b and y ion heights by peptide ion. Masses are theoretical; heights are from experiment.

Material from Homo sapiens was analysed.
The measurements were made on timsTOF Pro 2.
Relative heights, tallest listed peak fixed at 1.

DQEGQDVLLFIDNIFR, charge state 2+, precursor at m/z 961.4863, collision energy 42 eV
244.093  0.29 (b2), 373.135  1.00 (b3),
430.157  0.23 (b4), 435.271  0.49 (y3),
549.314  0.93 (y4), 558.215  0.52 (b5),
664.341  0.13 (y5), 673.242  0.11 (b6),
772.311  0.84 (b7), 777.425  0.98 (y6),
924.494  0.75 (y7), 998.479  0.59 (b9),
1037.578  0.23 (y8), 1150.662  0.61 (y9),
1249.730  0.37 (y10), 1364.757  0.14 (y11),
1492.816  0.34 (y12), 1549.837  0.11 (y13)

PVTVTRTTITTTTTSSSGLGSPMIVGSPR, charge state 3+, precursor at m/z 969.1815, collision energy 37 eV
272.172  0.92 (y2), 359.204  0.75 (y3),
416.225  0.55 (y4), 428.739  0.42 (y8²⁺),
515.294  0.75 (y5), 585.819  0.72 (y12²⁺),
586.338  0.36 (b11²⁺), 628.378  0.69 (y6),
629.335  0.48 (y13²⁺), 766.891  0.33 (y16²⁺),
856.471  0.67 (y8), 856.489  0.95 (b8),
896.968  0.17 (b18²⁺), 943.503  0.41 (y9),
953.510  0.55 (b19²⁺), 969.573  1.00 (b9),
982.021  0.31 (b20²⁺), 1000.524  0.78 (y10),
1113.609  0.38 (y11), 1170.630  0.17 (y12),
1171.668  0.52 (b11), 1196.125  0.45 (b24²⁺),
1245.660  0.41 (b25²⁺), 1257.662  0.44 (y13),
1317.686  0.17 (b27²⁺), 1344.694  0.77 (y14),
1474.811  0.88 (b14), 1532.774  0.44 (y16)

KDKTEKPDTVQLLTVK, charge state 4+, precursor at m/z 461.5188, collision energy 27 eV
347.229  0.61 (y3), 414.235  0.10 (b7²⁺),
460.313  1.00 (y4), 471.748  0.54 (b8²⁺),
473.272  0.45 (b4), 522.272  0.96 (b9²⁺),
571.806  0.39 (b10²⁺), 573.397  0.55 (y5),
602.314  0.48 (b5), 701.456  0.43 (y6),
730.409  0.62 (b6)

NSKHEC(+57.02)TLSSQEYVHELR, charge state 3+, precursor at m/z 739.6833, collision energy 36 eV
554.305  0.45 (y4), 624.304  0.37 (y10²⁺),
653.373  1.00 (y5), 816.436  0.35 (y6),
875.907  0.42 (y14²⁺), 945.479  0.35 (y7),
1247.601  0.37 (y10), 1272.564  0.19 (b11)

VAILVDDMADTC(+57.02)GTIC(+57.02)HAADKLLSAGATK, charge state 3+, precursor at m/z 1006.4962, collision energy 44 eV
284.197  0.73 (b3), 376.219  0.66 (y4),
397.281  0.69 (b4), 444.779  0.39 (y9²⁺),
447.256  0.22 (y5), 496.349  0.30 (b5),
534.288  0.18 (y6), 611.376  0.43 (b6),
641.859  0.09 (y13²⁺), 647.372  0.18 (y7),
726.403  0.23 (b7), 760.456  0.23 (y8),
888.551  0.10 (y9), 928.481  0.57 (b9),
937.467  0.49 (y18²⁺), 972.437  0.25 (b18²⁺),
987.990  0.39 (y19²⁺), 1045.504  0.36 (y20²⁺),
1081.022  0.52 (y21²⁺), 1146.543  0.09 (y22²⁺),
1204.056  0.36 (y23²⁺), 1261.570  1.00 (y24²⁺),
1311.104  0.54 (y25²⁺), 1321.635  0.18 (b25²⁺),
1367.646  0.10 (y26²⁺), 1424.188  0.11 (y27²⁺)

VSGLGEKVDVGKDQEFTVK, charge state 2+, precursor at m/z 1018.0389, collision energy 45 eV
347.229  0.50 (y3), 357.213  0.39 (b4),
494.297  0.14 (y4), 543.277  0.27 (b6),
671.372  1.00 (b7), 751.398  0.12 (y6),
770.441  0.27 (b8), 885.468  0.32 (b9),
984.536  0.15 (b10), 1051.542  0.89 (y9),
1150.610  0.30 (y10), 1265.637  0.39 (y11)

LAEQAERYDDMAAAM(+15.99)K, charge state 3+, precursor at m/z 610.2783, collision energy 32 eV
294.148  0.32 (y2), 365.185  0.66 (y3),
436.222  1.00 (y4), 507.260  0.32 (y5),
596.267  0.58 (b10²⁺), 638.300  0.49 (y6),
658.784  0.16 (y11²⁺), 694.303  0.91 (y12²⁺),
758.332  0.14 (y13²⁺), 798.410  0.37 (b7),
822.853  0.16 (y14²⁺), 858.372  0.18 (y15²⁺),
868.354  0.13 (y8), 1191.528  0.63 (b10),
1316.561  0.14 (y11), 1322.568  0.14 (b11)

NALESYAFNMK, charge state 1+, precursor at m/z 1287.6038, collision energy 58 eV
147.113  0.10 (y1), 278.153  0.50 (y2),
392.196  0.21 (y3), 428.214  0.47 (b4),
539.265  0.56 (y4), 610.302  0.50 (y5),
678.309  0.21 (b6), 749.346  0.11 (b7),
773.365  0.68 (y6), 860.397  1.00 (y7),
896.415  0.56 (b8), 1102.524  0.24 (y9),
1141.498  0.57 (b10)

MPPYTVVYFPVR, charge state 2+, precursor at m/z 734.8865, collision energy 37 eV
229.101  0.28 (b2), 326.153  0.24 (b3),
371.240  0.35 (y3), 489.217  0.40 (b4),
518.309  0.42 (y4), 590.264  0.21 (b5),
681.372  0.69 (y5), 689.333  0.23 (b6),
780.440  0.86 (y6), 788.401  0.06 (b7),
879.509  0.51 (y7), 980.556  0.71 (y8),
1098.533  0.14 (b9), 1143.620  0.45 (y9),
1240.672  1.00 (y10), 1337.725  0.22 (y11)

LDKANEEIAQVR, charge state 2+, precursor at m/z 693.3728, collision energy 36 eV
402.246  0.31 (y3), 428.250  0.43 (b4),
473.283  1.00 (y4), 542.293  0.27 (b5),
586.367  0.15 (y5), 671.336  0.23 (b6),
715.410  0.25 (y6), 800.378  0.27 (b7),
844.452  0.12 (y7), 958.495  0.28 (y8),
1029.532  0.63 (y9)

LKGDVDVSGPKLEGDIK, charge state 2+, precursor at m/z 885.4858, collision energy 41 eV
260.197  0.63 (y2), 375.224  0.66 (y3),
414.235  0.42 (b4), 432.245  0.35 (y4),
513.303  0.86 (b5), 561.288  0.34 (y5),
628.330  0.55 (b6), 727.398  0.46 (b7),
814.430  0.39 (b8), 871.452  0.51 (b9),
899.520  0.35 (y8), 956.541  0.45 (y9),
968.505  0.39 (b10), 1043.573  1.00 (y10),
1096.600  1.00 (b11), 1142.642  0.39 (y11),
1257.668  0.66 (y12), 1356.737  0.15 (y13),
1510.775  0.15 (b15), 1528.785  0.37 (y15)

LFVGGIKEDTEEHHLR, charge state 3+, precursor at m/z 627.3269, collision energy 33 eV
261.160  0.39 (b2), 281.664  0.45 (y4²⁺),
288.203  0.40 (y2), 346.185  0.13 (y5²⁺),
360.228  0.28 (b3), 425.262  0.94 (y3),
461.230  0.50 (y7²⁺), 474.271  0.21 (b5),
518.744  0.44 (y8²⁺), 562.321  1.00 (y4),
583.265  0.51 (y9²⁺), 647.313  0.91 (y10²⁺),
691.363  0.99 (y5), 703.855  0.28 (y11²⁺),
715.450  0.10 (b7), 728.359  0.09 (b13²⁺),
732.365  0.36 (y12²⁺), 760.876  0.78 (y13²⁺),
796.889  0.05 (b14²⁺), 810.410  0.32 (y14²⁺),
820.406  0.04 (y6), 844.493  0.08 (b8),
883.945  0.31 (y15²⁺), 921.454  0.37 (y7),
959.520  0.04 (b9), 1036.481  0.20 (y8),
1060.567  0.05 (b10), 1165.523  0.35 (y9),
1293.618  0.04 (y10), 1318.652  0.21 (b12),
1520.745  0.15 (y13), 1592.770  0.23 (b14)

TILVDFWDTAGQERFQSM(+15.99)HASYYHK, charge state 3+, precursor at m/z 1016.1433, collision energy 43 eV
875.466  0.79 (b7), 978.445  0.98 (y16²⁺),
1139.494  0.72 (y9), 1253.056  0.84 (y20²⁺),
1300.597  1.00 (b22²⁺)